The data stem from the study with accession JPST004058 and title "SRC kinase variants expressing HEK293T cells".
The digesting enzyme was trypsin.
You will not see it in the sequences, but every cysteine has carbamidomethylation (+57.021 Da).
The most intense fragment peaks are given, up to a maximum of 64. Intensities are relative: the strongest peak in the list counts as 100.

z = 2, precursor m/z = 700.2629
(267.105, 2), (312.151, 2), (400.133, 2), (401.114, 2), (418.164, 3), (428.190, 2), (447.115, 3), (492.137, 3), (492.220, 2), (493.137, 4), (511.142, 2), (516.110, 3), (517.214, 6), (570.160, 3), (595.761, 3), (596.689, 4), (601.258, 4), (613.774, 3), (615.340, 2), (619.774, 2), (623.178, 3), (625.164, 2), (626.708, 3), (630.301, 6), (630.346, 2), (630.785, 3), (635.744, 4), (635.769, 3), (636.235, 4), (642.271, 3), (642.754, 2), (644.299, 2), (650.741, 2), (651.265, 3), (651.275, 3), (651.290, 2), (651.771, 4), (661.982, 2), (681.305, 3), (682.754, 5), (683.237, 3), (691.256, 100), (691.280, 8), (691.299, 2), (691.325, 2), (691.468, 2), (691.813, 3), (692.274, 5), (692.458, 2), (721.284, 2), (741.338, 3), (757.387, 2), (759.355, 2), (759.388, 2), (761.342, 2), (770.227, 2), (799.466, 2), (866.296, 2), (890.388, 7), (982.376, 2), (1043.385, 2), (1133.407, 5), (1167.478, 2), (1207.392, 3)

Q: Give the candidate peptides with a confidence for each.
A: EHY(+79.97)MELVY(+79.97)R 0.99

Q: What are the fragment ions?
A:
691.26	precursor-H2O++
890.39	y6+
517.21	y3+
630.30	y4+
1133.41	y7+
635.74	y8++
651.77	precursor-H3PO4++ 13C
623.18	b4-H2O+
492.14	b3-H2O+
741.34	y5-H2O+
1207.39	b8-H2O+
651.28	precursor-H3PO4++
770.23	b5+
267.11	b2+
982.38	b7+
759.36	y5+

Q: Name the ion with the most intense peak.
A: The peak at m/z 691.256 comes from precursor-H2O++, that is, the whole peptide after loss of water.

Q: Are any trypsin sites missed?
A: There are none.

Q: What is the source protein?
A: DNA-directed RNA polymerase I subunit RPA1 (POLR1A, O95602), residues 651 to 659.